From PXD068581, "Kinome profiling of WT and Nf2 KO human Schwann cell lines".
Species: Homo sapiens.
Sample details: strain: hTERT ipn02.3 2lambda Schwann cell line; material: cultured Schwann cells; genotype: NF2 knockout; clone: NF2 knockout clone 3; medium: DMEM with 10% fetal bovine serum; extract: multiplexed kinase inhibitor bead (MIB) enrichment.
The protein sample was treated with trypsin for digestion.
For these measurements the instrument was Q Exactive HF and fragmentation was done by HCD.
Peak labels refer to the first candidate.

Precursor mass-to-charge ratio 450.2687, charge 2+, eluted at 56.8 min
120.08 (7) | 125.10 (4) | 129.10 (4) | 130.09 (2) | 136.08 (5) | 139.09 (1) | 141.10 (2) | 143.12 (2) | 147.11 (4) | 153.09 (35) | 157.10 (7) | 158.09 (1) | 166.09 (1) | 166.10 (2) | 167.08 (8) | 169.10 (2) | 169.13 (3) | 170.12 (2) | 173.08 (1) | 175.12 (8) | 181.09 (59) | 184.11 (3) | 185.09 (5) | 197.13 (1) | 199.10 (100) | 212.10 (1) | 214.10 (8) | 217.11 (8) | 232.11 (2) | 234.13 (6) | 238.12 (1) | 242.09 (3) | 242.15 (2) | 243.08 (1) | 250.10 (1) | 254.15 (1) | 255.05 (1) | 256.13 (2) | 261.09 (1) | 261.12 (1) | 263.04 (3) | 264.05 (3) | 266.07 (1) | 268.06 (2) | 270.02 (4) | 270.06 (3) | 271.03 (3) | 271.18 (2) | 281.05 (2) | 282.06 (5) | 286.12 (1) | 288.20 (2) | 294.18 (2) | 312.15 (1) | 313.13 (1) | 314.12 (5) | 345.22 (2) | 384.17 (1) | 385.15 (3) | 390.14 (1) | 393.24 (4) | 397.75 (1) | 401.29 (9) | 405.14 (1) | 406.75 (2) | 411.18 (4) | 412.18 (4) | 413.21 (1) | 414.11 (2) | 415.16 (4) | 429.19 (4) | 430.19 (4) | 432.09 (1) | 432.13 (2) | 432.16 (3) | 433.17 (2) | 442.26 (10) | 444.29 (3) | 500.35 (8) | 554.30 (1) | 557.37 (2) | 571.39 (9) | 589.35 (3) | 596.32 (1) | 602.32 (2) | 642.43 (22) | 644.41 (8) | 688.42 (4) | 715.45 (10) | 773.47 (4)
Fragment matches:
157.10,a2
158.09,y1-NH3
167.08,b2-H2O
175.12,y1
185.09,b2
238.12,b3-H2O
256.13,b3
271.18,y2-NH3
288.20,y2
345.22,y3
397.75,y8-H2O(2+)
406.75,y8(2+)
444.29,y4
557.37,y5
644.41,y6
715.45,y7
Match: SPASLVGLR
Conf.: strong, 90%
Formula: C39H70N12O12 | Matched intensity: 13% | Source protein: Syntenin-1 (SDCBP, O00560) | Residues: 145-153 | Neutral mass: 898.523 Da | Cleavage: one end was not made by the enzyme | Order not fixed by the main ion series: none